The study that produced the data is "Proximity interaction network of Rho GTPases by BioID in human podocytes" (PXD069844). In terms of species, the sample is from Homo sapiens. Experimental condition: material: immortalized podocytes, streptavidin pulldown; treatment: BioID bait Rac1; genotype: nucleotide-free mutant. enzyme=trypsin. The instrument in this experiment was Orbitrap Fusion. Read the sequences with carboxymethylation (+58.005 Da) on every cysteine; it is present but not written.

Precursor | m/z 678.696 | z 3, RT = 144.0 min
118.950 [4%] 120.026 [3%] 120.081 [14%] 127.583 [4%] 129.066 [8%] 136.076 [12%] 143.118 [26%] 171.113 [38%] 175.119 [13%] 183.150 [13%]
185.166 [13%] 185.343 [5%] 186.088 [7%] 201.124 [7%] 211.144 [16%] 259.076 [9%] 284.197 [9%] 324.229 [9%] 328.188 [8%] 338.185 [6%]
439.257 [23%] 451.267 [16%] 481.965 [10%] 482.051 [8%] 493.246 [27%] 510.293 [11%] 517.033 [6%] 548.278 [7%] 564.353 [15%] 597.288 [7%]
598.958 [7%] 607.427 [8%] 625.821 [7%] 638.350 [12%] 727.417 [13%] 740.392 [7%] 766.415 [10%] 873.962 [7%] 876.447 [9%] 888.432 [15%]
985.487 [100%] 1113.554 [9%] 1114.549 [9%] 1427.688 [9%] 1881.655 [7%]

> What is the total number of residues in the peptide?
Length: 17 residues.

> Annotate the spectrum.
175.119 → y1
338.185 → y2
451.267 → y3
564.353 → y4
727.417 → y5
888.432 → y6
985.487 → y7
493.246 → y7^2
1113.554 → y8
1427.688 → y11
171.113 → b2
284.197 → b3
607.427 → b6
143.118 → a2
183.150 → LP-CO internal
211.144 → LP internal
259.076 → PC internal
324.229 → LPL internal
439.257 → PLLD internal
510.293 → PLLDA internal
638.350 → PLLDAQ internal
136.076 → immonium Y
1114.549 → y8 M+1

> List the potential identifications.
* AVLPLLDAQQPCYLLYR (prob. 99%)

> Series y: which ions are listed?
y1, y2, y3, y4, y5, y6, y7, y8 and y11.